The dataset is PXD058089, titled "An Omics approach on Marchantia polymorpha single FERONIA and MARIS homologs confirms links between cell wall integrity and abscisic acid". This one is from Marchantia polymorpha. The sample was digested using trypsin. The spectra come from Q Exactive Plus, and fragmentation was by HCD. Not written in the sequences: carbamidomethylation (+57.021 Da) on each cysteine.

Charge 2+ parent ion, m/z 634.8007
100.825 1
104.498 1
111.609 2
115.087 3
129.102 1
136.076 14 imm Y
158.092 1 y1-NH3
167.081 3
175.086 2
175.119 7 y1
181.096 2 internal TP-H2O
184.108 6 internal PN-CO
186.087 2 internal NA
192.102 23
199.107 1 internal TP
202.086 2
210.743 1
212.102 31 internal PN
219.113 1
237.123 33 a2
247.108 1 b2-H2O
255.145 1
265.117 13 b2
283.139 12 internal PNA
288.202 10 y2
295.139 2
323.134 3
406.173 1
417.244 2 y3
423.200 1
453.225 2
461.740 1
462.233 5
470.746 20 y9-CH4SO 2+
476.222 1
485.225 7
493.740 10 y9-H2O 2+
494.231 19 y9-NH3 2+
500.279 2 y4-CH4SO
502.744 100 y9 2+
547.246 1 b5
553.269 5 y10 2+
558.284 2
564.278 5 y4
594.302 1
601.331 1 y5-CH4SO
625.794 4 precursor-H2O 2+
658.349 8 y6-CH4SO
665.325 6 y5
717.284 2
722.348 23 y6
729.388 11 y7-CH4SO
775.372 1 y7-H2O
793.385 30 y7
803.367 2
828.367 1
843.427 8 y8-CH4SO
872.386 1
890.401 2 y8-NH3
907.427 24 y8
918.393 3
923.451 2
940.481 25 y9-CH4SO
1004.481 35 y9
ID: YTPNAGTM[+15.9949]ELR (prob. 0.99)
Mods: oxidation on M8 | Calculated monoisotopic mass: 1267.5867 Da | Share of listed intensity explained: 86% | Cleavages seen: 10 of 10 | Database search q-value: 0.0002 | Residues whose order the peaks leave open: none